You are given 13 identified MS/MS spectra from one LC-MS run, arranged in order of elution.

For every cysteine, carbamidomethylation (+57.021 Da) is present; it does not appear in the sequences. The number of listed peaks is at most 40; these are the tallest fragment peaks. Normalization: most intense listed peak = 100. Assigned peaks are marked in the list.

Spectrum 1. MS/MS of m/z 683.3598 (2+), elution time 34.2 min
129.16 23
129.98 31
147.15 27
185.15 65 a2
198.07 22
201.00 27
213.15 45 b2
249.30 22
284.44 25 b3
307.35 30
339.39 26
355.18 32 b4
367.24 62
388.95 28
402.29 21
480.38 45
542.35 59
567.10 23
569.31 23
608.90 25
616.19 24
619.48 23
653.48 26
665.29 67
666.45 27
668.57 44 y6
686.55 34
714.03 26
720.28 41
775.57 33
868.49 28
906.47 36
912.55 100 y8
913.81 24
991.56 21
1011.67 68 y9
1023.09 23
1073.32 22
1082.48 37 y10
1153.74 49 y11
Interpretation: VLAAVEDHTTGPR
Match confidence: 0.90
Other contenders: none in contention
Modifications: none
Elemental formula: C58H96N18O20
Theoretical neutral mass: 1364.7048 Da
Intensity explained: 33%
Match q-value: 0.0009
Precursor neutral mass: 1364.705 Da

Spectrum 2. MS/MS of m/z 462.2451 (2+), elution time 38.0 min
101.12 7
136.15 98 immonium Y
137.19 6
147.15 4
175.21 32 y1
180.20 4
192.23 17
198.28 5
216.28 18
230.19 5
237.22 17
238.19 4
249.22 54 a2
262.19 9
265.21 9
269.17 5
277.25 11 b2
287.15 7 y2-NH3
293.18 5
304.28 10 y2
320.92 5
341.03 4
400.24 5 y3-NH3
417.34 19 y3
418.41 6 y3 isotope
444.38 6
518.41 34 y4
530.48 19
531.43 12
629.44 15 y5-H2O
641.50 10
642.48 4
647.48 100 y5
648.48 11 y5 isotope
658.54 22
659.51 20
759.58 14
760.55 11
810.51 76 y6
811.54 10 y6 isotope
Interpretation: IYETLER
Match confidence: 0.99
Other contenders: none in contention
Modifications: none
Elemental formula: C41H66N10O14
Theoretical neutral mass: 922.4760 Da
Intensity explained: 67%
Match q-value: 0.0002
Precursor neutral mass: 922.476 Da

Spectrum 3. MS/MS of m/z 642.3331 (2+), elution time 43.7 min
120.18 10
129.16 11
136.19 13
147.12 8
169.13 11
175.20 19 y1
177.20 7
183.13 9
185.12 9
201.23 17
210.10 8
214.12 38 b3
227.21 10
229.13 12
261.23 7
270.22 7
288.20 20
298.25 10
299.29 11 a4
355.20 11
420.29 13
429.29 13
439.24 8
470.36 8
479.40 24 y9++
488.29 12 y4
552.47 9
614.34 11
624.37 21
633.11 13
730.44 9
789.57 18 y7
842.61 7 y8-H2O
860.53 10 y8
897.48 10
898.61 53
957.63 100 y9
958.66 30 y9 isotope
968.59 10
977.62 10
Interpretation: GGVIPAATEPTDR
Match confidence: 0.99
Other contenders: none in contention
Modifications: none
Elemental formula: C54H90N16O20
Theoretical neutral mass: 1282.6517 Da
Intensity explained: 42%
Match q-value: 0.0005
Precursor neutral mass: 1282.652 Da

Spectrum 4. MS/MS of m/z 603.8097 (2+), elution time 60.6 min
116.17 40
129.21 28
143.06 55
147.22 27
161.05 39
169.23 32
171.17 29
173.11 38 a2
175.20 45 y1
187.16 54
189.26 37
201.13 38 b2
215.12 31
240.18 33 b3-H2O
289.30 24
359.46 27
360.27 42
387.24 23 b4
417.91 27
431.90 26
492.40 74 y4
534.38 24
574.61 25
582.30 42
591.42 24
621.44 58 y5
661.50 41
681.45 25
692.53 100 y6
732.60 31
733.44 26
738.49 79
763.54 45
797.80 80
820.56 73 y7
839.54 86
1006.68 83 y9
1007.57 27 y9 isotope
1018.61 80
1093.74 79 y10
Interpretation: LSGEQAEGFLR
Match confidence: 0.99
Other contenders: none in contention
Modifications: none
Elemental formula: C52H83N15O18
Theoretical neutral mass: 1205.6041 Da
Intensity explained: 37%
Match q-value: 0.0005
Precursor neutral mass: 1205.605 Da

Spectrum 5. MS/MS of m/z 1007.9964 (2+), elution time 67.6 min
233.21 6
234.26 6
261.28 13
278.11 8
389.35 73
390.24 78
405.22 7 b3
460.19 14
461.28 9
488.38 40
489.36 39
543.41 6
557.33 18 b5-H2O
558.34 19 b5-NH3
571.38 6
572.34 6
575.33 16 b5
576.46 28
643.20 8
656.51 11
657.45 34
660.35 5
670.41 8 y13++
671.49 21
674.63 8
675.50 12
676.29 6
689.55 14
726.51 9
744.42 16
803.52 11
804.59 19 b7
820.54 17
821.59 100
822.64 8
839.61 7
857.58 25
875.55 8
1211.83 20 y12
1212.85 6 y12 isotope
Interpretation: M[Oxidation]EQLGTQPELIQDAGGGVR
Match confidence: 0.90
Other contenders: none in contention
Modifications: oxidation on M1
Elemental formula: C83H139N25O31S
Theoretical neutral mass: 2013.9790 Da
Intensity explained: 15%
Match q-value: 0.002
Precursor neutral mass: 2013.978 Da

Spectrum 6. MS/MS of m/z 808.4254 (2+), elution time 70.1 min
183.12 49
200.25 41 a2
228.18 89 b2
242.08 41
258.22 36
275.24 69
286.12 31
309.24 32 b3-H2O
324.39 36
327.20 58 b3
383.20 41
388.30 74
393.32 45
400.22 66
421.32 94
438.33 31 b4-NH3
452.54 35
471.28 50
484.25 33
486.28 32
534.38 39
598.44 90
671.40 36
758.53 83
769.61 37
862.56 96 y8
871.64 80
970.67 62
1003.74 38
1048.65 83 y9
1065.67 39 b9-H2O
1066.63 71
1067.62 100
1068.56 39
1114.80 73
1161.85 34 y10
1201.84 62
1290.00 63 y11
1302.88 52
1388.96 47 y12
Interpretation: QVVQLWNNTTDAVK
Match confidence: 0.90
Other contenders: none in contention
Modifications: none
Elemental formula: C71H114N20O23
Theoretical neutral mass: 1614.8366 Da
Intensity explained: 28%
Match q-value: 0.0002
Precursor neutral mass: 1614.836 Da

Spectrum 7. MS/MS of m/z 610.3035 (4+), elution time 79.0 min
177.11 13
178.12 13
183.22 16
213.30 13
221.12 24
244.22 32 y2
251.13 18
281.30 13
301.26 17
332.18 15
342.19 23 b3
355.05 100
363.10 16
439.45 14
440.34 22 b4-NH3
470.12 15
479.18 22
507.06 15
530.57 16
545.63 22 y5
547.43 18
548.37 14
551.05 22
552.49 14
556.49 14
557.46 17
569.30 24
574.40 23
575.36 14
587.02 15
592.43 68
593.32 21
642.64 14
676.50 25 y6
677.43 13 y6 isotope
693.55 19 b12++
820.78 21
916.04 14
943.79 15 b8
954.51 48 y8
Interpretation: RKGDPLLYTPDEVDYMDVSPK
Match confidence: 0.90
Other contenders: none in contention
Modifications: none
Elemental formula: C108H168N26O36S
Theoretical neutral mass: 2437.1835 Da
Intensity explained: 25%
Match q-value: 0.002
Precursor neutral mass: 2437.185 Da

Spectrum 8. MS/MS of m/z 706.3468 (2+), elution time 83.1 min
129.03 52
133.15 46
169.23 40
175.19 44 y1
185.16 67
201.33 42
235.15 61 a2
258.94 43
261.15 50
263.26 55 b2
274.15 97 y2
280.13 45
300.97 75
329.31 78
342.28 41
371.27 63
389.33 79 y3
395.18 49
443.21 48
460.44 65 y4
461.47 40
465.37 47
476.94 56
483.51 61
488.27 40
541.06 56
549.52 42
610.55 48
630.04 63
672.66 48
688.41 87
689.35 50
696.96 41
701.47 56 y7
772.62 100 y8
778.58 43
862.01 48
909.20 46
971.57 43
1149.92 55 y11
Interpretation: VYDDFAAGLADVR
Match confidence: 0.99
Other contenders: none in contention
Modifications: none
Elemental formula: C63H94N16O21
Theoretical neutral mass: 1410.6779 Da
Intensity explained: 28%
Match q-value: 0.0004
Precursor neutral mass: 1410.679 Da

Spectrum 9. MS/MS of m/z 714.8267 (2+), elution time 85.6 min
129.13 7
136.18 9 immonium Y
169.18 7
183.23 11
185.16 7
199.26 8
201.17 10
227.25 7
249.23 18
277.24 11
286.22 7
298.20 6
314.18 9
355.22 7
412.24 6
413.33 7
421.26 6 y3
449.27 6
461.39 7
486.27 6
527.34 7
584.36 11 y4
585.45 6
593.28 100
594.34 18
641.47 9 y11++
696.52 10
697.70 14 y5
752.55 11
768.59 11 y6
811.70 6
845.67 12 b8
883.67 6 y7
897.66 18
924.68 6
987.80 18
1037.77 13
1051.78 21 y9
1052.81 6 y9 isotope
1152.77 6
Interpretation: M[Oxidation]DDPADALYFVR
Match confidence: 0.99
Other contenders: none in contention
Modifications: oxidation on M1
Elemental formula: C63H93N15O21S
Theoretical neutral mass: 1427.6391 Da
Intensity explained: 22%
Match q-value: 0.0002
Precursor neutral mass: 1427.639 Da

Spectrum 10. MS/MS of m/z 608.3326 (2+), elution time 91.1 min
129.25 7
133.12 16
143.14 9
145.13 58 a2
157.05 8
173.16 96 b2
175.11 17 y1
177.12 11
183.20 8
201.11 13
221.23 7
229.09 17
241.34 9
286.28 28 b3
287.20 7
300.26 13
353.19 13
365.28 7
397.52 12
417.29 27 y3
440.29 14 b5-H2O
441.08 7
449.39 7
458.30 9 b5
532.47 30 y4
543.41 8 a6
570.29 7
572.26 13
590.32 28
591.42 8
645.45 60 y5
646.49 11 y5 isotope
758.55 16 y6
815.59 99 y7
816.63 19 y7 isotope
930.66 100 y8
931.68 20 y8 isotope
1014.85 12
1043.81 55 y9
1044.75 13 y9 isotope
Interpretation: TALDGLLDIER
Match confidence: 0.99
Other contenders: none in contention
Modifications: none
Elemental formula: C52H90N14O19
Theoretical neutral mass: 1214.6507 Da
Intensity explained: 74%
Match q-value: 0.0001
Precursor neutral mass: 1214.651 Da

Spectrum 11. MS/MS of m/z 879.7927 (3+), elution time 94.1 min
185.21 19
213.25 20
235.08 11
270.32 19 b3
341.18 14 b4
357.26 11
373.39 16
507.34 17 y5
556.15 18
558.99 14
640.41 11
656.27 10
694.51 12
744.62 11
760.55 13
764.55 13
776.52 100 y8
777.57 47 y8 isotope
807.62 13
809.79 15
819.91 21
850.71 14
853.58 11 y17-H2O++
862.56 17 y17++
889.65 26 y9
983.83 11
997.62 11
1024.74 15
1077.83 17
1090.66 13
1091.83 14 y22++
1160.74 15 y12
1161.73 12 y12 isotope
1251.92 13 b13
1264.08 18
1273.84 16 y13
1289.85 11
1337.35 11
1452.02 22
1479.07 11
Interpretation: VAVADVGTNSSHLLIAEALPGDAGGFR
Match confidence: 0.90
Other contenders: none in contention
Modifications: none
Elemental formula: C115H185N33O38
Theoretical neutral mass: 2636.3558 Da
Intensity explained: 46%
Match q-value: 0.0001
Precursor neutral mass: 2636.356 Da

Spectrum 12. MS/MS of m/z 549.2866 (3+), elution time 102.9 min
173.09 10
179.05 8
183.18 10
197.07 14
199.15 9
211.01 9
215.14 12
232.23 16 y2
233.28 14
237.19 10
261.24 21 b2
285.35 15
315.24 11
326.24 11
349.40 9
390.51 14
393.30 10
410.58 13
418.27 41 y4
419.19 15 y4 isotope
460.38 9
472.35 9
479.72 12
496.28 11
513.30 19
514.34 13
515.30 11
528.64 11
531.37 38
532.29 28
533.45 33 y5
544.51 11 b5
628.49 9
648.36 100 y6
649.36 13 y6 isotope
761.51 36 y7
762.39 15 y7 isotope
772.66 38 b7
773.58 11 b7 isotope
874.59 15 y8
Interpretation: FLVSPVEILDDGEGR
Match confidence: 0.99
Other contenders: none in contention
Modifications: none
Elemental formula: C73H116N18O25
Theoretical neutral mass: 1644.8359 Da
Intensity explained: 51%
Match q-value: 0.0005
Precursor neutral mass: 1644.838 Da

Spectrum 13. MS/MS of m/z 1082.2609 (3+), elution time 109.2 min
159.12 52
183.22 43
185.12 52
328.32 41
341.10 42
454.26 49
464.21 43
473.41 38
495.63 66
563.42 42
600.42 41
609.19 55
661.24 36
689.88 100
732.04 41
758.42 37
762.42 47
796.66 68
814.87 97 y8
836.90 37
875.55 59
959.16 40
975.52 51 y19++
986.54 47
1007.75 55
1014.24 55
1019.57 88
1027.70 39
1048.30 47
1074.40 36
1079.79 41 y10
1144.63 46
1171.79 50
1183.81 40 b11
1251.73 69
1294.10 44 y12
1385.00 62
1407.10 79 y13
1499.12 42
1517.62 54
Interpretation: VIGAIDKEEEVIAEADGVITLHQPASILVSK
Match confidence: 0.90
Other contenders: none in contention
Modifications: none
Elemental formula: C144H242N36O48
Theoretical neutral mass: 3243.7602 Da
Intensity explained: 17%
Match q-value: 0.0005
Precursor neutral mass: 3243.761 Da

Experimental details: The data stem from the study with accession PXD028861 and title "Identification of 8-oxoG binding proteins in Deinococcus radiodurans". The sample was sourced from Deinococcus radiodurans R1 = ATCC 13939 = DSM 20539. Conditions of this sample: strain: R1 (ATCC 13939); material: whole-cell lysate; genotype: wild type; treatment: 8-oxoG-modified RNA bait; medium: TGY; time: harvested at OD600 0.8; extract: RNA affinity pull-down eluate. The protein sample was treated with trypsin for digestion. Fragmentation: HCD. Expect fragment mass errors of up to 0.5 m/z.